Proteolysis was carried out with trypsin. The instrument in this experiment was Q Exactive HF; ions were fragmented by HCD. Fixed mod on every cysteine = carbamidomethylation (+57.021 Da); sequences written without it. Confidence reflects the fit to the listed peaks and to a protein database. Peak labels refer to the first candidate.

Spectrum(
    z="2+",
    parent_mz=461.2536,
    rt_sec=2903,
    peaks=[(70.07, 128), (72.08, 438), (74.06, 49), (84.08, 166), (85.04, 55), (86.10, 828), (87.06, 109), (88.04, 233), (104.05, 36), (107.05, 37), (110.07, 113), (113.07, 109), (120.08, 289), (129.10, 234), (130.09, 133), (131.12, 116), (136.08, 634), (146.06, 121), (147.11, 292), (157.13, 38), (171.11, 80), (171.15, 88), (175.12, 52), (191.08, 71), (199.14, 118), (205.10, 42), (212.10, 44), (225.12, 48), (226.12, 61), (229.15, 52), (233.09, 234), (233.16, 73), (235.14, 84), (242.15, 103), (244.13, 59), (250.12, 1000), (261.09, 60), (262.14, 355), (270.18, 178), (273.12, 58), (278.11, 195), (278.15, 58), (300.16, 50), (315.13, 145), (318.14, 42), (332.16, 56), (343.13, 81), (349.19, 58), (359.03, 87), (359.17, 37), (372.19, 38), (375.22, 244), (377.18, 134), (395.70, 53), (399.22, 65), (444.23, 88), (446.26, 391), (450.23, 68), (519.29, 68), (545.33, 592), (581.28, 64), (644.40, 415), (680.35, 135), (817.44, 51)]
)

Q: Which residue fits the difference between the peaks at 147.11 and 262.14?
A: Gap: 115.03 | Match: aspartate (D) | Residue mass: 115.03

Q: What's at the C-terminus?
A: Lysine (K)

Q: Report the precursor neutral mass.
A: Taking the proton mass 1.00728 off the m/z and then multiplying by 2 gives 920.493 Da.

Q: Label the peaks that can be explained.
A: 147.11 y1 +K; 262.14 y2 +D; 375.22 y3 +L; 446.26 y4 +A; 545.33 y5 +V; 644.40 y6 +V; 278.11 b2 +NY; 377.18 b3 +V; 129.10 y1-H2O; 130.09 y1-NH3; 244.13 y2-H2O; 261.09 b2-NH3; 359.17 b3-H2O; 87.06 a1; 250.12 a2; 349.19 a3; 171.11 int(VA); 171.15 int(VV-CO); 199.14 int(VV); 270.18 int(VVA); 300.16 int(ALD); 399.22 int(VALD); 72.08 immonium V; 84.08 immonium K-NH3; 86.10 immonium L/I; 88.04 immonium D; 136.08 immonium Y

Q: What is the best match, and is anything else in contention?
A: NYVVALDK
Reliability: 99%

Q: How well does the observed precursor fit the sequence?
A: m/z calculated: 461.2556. Resulting error: -4.4 ppm.

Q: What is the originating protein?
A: Multifunctional fusion protein (secD, D8DT26), residues 711 to 718.

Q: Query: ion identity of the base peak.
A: mz=250.12; ion=a2; description=the first 2 residues (NY), charge 1+, minus CO

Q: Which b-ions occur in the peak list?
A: b2 and b3.